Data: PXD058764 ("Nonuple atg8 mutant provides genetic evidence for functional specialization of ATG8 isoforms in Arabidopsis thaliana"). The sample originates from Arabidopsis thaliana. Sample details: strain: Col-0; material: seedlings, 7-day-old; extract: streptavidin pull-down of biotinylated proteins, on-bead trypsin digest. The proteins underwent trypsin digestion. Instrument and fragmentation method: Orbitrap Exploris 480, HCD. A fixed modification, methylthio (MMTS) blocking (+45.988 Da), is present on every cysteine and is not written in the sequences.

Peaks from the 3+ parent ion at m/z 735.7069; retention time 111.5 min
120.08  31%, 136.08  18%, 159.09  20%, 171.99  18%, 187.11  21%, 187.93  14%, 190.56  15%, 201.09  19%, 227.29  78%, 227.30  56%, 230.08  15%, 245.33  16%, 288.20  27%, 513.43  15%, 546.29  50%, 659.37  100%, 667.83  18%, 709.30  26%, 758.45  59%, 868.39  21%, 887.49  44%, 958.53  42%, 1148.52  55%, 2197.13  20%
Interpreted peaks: imm F = 120.08, b2 = 187.11, int AE = 201.09, y2 = 288.20, y4 = 546.29, y5 = 659.37, y6 = 758.45, y7 = 887.49, y8 = 958.53, b12 = 1148.52
Matches:
  VSGPAQFTTSGDVAEVIEELR (very likely, 90%)
Error: +1.3 ppm | Intensity explained: 56% | Cleavages seen: 8 of 20 | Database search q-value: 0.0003 | Neutral mass: 2204.099 Da | Order not shown by the fragments: V1-S2, G3-D12, L20-R21